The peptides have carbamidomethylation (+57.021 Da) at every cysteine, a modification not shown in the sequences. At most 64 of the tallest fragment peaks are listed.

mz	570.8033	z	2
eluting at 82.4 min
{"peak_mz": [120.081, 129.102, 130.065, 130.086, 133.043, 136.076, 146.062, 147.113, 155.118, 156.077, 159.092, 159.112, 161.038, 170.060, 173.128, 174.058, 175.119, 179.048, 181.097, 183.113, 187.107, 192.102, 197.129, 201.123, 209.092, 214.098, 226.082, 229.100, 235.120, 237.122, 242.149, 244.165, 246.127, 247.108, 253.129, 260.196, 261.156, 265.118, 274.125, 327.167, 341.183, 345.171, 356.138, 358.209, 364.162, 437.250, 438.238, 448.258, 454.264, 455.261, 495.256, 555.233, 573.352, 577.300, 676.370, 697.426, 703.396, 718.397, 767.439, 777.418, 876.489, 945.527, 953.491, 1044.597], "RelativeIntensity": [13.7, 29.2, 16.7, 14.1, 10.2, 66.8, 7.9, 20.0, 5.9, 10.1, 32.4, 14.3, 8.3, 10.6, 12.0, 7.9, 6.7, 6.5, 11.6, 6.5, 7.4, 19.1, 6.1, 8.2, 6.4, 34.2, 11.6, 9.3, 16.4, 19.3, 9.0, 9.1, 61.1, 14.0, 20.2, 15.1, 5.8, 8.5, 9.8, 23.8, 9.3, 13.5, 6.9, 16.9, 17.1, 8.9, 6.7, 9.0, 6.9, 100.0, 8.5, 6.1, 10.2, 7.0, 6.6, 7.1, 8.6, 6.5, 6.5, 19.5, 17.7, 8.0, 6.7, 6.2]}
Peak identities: {"147.113": "y1", "260.196": "y2", "448.258": "y4", "577.300": "y5", "676.370": "y6", "777.418": "y7", "876.489": "y8", "265.118": "b2", "129.102": "y1-18", "130.086": "y1-17", "247.108": "b2-18", "237.122": "a2", "136.076": "imm(Y)"}
Leading candidate: YTVTVEGMIK
Certainty: very strong, 99%
Molecular formula: C51H85N11O16S; Calculated mass: 1139.5896 Da; Matched intensity: 26%; Source protein: TGF-beta receptor type-1 (TGFBR1, P36897); Taxon: Homo sapiens; Neutral mass: 1139.592 Da; Residues whose order the peaks leave open: Y1-T2, G7-M8

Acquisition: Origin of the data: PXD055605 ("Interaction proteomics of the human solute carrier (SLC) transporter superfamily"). Sample source (organism): Homo sapiens. Recorded for this sample: strain: HEK 293 Jump In T-REx; material: cells; genotype: overexpression of strep-HA-tagged SLC15A3; treatment: doxycycline induction; dose: 1 µg/mL doxycycline; time: 24 h induction; medium: high-glucose DMEM with 10% FBS; extract: StrepTactin affinity purification. Digestion: trypsin. Recorded with HCD fragmentation (instrument: Q Exactive).